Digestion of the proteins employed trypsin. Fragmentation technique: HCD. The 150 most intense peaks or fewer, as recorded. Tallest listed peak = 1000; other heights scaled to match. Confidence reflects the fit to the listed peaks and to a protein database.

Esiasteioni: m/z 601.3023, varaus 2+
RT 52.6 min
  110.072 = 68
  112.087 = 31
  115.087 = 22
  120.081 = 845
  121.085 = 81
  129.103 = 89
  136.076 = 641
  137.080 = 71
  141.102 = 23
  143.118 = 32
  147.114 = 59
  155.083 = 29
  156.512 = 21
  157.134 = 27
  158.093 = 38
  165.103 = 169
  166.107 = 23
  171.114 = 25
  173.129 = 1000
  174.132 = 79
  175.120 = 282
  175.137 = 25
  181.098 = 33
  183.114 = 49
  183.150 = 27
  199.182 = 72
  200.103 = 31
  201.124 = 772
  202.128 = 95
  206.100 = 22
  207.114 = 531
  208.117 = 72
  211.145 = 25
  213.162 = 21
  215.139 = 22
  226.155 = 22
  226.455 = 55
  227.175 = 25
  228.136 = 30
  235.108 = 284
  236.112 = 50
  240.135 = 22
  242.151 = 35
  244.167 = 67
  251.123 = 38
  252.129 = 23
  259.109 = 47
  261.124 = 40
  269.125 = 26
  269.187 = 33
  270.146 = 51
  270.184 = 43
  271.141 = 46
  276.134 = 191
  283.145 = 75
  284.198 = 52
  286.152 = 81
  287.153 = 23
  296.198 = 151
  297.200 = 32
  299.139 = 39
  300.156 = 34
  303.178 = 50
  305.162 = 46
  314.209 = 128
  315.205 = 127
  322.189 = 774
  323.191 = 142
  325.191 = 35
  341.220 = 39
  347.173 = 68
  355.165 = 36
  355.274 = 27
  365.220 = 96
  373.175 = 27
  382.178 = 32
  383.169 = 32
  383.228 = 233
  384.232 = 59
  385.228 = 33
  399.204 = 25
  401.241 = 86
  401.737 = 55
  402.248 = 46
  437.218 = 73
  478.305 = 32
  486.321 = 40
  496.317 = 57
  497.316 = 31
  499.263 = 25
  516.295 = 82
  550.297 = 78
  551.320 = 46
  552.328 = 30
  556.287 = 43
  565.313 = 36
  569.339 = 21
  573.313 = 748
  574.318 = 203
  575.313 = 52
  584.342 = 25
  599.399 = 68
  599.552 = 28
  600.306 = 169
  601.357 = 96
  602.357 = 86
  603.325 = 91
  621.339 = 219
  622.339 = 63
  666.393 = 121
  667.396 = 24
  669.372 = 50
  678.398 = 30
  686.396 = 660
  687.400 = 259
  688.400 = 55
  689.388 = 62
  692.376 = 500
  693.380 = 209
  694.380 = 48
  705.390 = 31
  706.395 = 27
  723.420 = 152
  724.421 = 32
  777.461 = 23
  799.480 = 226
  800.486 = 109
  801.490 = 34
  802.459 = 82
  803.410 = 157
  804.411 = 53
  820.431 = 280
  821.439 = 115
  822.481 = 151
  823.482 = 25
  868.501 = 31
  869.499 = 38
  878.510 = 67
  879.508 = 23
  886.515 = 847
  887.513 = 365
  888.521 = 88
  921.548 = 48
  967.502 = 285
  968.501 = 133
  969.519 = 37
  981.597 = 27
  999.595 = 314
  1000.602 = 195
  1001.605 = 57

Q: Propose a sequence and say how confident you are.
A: AYFQAALDFR
Certainty: 99%

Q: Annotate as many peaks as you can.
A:
imm(R-NH3): 112.087
imm(F): 120.081
imm(F) 13C: 121.085
imm(Y): 136.076
imm(Y) 13C: 137.080
y1-NH3: 158.093
y1: 175.120
a2: 207.114
a2 13C: 208.117
b2: 235.108
b2 13C: 236.112
internal-QAA: 271.141
internal-ALD: 300.156
y2-NH3: 305.162
y2: 322.189
y2 13C: 323.191
internal-FQA: 347.173
b3: 382.178
y3: 437.218
y4: 550.297
y5-H2O: 603.325
y5: 621.339
y5 13C: 622.339
y6: 692.376
y6 13C: 693.380
y6 13C2: 694.380
y7-NH3: 803.410
y7-NH3 13C: 804.411
y7: 820.431
y7 13C: 821.439
y8: 967.502
y8 13C: 968.501

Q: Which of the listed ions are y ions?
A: y1, y2, y3, y4, y5, y6, y7 and y8.

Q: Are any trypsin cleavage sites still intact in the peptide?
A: Missed sites: 0.

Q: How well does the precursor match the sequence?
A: Computed m/z 601.3037, giving -2.3 ppm error.